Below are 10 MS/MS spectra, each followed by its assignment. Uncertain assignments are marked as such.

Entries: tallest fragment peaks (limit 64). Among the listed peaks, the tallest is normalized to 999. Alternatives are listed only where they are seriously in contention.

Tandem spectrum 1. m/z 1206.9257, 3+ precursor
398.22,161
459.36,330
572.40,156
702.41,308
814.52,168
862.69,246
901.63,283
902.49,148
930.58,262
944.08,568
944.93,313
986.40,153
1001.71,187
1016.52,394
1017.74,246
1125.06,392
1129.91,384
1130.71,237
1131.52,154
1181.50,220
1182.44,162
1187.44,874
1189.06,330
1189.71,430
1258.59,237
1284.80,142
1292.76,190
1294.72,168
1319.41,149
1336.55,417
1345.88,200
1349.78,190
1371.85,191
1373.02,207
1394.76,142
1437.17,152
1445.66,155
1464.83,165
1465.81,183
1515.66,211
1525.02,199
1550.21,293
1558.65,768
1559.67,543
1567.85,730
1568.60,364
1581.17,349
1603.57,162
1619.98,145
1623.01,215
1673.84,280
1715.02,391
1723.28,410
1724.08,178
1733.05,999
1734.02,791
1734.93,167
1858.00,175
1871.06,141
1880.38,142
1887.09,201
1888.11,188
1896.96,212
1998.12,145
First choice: no reliable match

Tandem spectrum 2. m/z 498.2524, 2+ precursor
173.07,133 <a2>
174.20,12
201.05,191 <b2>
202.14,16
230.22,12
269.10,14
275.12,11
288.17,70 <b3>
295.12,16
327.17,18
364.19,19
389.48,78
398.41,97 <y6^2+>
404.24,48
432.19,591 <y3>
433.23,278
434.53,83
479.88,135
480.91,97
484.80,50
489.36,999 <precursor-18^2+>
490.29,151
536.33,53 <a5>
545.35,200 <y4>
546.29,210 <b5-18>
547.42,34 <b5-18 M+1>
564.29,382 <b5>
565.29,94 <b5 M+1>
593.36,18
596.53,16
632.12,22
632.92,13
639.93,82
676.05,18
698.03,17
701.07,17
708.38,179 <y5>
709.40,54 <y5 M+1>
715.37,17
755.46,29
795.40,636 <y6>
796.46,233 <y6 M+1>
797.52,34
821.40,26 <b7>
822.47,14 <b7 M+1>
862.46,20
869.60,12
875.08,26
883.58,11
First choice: SLSYIPC[+57.0215]R
How sure: very likely
Elemental formula: C43H70N12O13S
Error: -0.4 ppm

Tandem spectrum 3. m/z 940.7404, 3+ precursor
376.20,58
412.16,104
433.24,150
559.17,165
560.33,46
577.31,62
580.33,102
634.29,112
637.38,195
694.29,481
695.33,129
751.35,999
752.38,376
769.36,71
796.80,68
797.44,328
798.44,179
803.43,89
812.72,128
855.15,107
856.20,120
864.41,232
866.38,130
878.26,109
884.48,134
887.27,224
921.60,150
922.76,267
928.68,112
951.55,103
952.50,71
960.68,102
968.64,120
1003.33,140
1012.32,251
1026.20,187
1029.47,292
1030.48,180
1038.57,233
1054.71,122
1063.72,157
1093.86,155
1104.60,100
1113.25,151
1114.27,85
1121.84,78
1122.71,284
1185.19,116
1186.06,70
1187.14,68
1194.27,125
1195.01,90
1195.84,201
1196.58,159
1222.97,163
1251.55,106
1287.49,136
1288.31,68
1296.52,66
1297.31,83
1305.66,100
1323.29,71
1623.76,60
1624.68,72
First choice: none found

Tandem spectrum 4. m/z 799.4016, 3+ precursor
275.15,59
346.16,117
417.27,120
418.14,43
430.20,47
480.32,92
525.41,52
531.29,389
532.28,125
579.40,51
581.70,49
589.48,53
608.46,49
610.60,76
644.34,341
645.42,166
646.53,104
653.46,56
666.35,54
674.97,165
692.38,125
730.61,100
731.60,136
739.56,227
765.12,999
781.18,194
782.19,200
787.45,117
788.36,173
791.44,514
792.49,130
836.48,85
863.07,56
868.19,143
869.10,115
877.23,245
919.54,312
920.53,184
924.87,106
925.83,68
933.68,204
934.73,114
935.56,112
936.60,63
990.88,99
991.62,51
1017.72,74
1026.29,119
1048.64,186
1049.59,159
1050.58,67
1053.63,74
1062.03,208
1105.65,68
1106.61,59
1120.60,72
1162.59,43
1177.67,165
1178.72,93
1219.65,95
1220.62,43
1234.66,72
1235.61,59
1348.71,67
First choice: unidentified

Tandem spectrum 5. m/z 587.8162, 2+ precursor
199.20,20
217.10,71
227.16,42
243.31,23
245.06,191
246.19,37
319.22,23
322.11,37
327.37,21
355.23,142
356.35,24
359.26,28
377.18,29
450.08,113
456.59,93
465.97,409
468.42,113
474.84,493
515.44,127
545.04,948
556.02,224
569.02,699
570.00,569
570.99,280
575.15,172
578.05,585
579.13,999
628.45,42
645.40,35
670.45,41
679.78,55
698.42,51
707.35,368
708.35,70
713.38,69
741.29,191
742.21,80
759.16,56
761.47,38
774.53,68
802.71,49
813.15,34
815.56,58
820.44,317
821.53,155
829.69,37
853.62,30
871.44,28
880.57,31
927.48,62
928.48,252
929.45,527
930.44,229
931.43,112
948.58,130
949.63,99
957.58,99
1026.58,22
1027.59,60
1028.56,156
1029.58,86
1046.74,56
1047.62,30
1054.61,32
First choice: not identified

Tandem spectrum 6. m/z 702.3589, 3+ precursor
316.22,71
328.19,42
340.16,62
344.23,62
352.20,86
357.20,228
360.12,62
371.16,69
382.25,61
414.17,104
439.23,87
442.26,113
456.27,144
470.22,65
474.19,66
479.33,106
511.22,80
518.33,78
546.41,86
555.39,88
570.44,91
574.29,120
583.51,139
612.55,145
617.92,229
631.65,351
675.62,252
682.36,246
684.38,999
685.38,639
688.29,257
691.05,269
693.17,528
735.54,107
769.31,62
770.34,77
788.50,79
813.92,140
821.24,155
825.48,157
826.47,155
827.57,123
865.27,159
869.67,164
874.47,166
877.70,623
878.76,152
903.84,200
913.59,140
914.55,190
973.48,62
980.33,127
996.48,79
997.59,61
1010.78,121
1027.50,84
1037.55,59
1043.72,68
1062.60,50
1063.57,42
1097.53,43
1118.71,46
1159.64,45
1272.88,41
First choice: no peptide assigned

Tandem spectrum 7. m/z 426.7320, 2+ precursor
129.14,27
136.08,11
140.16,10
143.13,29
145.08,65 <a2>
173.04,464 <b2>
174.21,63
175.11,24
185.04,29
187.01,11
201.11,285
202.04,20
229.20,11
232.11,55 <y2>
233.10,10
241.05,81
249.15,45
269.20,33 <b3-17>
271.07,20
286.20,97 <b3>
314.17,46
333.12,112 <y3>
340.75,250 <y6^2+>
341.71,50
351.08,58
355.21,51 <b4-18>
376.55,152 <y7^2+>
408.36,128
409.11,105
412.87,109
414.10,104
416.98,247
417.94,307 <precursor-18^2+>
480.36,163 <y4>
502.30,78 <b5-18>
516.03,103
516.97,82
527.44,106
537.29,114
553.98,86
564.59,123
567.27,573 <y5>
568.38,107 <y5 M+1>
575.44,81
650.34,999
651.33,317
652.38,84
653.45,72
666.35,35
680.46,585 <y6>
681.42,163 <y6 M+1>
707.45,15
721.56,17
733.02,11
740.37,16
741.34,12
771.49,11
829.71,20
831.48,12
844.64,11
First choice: TAISFTGR
How sure: near certain
Elemental formula: C37H61N11O12
Error: -0.8 ppm

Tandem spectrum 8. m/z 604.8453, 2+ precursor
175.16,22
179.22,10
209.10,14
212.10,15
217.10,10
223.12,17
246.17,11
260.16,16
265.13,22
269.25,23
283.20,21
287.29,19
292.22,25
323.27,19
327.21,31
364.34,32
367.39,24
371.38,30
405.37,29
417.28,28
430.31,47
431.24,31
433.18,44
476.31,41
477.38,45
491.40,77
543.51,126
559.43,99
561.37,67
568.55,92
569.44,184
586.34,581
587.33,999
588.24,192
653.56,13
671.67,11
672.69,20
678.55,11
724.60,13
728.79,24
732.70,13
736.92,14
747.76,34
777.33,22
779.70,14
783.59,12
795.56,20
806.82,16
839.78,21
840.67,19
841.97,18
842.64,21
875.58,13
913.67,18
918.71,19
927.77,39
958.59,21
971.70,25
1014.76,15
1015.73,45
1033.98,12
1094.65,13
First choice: no reliable match

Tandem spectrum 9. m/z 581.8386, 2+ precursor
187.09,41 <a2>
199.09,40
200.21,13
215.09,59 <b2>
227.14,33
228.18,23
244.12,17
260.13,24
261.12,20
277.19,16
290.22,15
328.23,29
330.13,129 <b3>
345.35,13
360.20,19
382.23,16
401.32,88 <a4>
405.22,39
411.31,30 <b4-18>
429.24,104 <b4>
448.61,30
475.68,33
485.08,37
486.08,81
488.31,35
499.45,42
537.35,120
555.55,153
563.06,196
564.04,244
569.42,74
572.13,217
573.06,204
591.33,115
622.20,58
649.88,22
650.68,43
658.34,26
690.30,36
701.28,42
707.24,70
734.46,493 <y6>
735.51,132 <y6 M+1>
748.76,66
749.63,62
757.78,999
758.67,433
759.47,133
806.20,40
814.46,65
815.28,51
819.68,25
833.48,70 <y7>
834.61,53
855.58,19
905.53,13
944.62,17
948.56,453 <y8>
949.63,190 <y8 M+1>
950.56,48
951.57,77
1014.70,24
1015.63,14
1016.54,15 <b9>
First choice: TLDVPIYITK
How sure: toss-up

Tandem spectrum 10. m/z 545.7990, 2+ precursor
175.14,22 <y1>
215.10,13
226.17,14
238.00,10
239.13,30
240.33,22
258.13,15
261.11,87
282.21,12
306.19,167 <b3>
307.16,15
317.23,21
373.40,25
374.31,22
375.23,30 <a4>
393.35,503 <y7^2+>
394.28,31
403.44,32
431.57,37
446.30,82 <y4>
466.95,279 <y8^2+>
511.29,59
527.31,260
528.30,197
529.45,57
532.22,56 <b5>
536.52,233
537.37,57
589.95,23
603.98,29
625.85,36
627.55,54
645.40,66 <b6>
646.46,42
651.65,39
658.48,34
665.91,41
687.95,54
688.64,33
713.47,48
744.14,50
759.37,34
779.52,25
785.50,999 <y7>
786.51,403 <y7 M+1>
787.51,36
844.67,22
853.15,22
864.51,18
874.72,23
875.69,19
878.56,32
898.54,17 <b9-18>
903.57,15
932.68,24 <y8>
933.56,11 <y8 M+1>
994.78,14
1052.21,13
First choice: TGFPELGLTR
How sure: very likely
Elemental formula: C49H79N13O15
Error: +1.5 ppm

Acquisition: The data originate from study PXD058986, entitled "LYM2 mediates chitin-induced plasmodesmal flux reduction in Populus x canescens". The sample was sourced from Populus tremula x Populus alba. The study asks whether poplar LYM2 paralogs and PcLYM2-2 splice variants are made as proteins and bind chitin. Leaf protein extracts of soil-grown grey poplar were enriched on chitin magnetic beads, and the pull-downs were separated by SDS-PAGE, digested in-gel and analysed by LC-MS/MS; there is no control group. The peptides result from digestion with trypsin. The experiment used LTQ Orbitrap Velos as its mass spectrometer. Fragment m/z values are accurate only to about 0.5.